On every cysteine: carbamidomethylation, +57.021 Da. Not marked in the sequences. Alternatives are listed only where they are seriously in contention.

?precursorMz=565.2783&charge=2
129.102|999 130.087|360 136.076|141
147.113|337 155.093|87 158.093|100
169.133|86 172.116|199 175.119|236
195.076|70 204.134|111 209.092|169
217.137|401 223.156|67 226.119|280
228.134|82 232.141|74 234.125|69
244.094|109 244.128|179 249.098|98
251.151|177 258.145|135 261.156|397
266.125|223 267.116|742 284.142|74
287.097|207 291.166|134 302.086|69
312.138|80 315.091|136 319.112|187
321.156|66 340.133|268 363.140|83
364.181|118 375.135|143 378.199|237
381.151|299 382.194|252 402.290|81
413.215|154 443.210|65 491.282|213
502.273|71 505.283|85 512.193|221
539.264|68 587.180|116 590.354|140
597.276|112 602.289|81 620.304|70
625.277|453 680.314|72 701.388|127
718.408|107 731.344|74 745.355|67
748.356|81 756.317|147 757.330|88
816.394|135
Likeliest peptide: MLHQDMINK (99%)
Calculated mass: 1128.5420 Da | Source protein: Ferritin (ftnA, B4EVN1) | Position in protein: 1-9 | Taxon: Proteus mirabilis | Measured neutral mass: 1128.542 Da
Annotated peaks:
129.102|999(y1-H2O) 130.087|360(y1-NH3) 136.076|141(none)
147.113|337(y1) 155.093|87(none) 158.093|100(none)
169.133|86(none) 172.116|199(none) 175.119|236(none)
195.076|70(none) 204.134|111(none) 209.092|169(none)
217.137|401(a2) 223.156|67(none) 226.119|280(none)
228.134|82(none) 232.141|74(none) 234.125|69(none)
244.094|109(none) 244.128|179(y2-NH3) 249.098|98(none)
251.151|177(none) 258.145|135(none) 261.156|397(y2)
266.125|223(none) 267.116|742(none) 284.142|74(none)
287.097|207(none) 291.166|134(none) 302.086|69(none)
312.138|80(none) 315.091|136(none) 319.112|187(none)
321.156|66(none) 340.133|268(none) 363.140|83(none)
364.181|118(b3-H2O) 375.135|143(internal-QDM) 378.199|237(none)
381.151|299(internal-HQD) 382.194|252(b3) 402.290|81(none)
413.215|154(none) 443.210|65(y7 2+) 491.282|213(none)
502.273|71(none) 505.283|85(y4) 512.193|221(internal-HQDM)
539.264|68(none) 587.180|116(none) 590.354|140(none)
597.276|112(none) 602.289|81(y5-H2O) 620.304|70(y5)
625.277|453(b5) 680.314|72(none) 701.388|127(none)
718.408|107(none) 731.344|74(y6-NH3) 745.355|67(none)
748.356|81(y6) 756.317|147(b6) 757.330|88(none)
816.394|135(none)

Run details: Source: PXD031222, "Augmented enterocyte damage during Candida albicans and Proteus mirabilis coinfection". The study's record names Candida albicans and Proteus mirabilis HI4320. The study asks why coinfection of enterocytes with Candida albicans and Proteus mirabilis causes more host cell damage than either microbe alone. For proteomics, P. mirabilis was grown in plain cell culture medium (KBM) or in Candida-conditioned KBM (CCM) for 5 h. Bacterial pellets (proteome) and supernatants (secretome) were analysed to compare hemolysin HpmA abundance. Conditions of this sample: strain: HI4320; medium: KBM cell culture medium; treatment: none (unconditioned medium); time: 5 h. Digestion enzyme: trypsin. For these measurements the instrument was Q Exactive HF.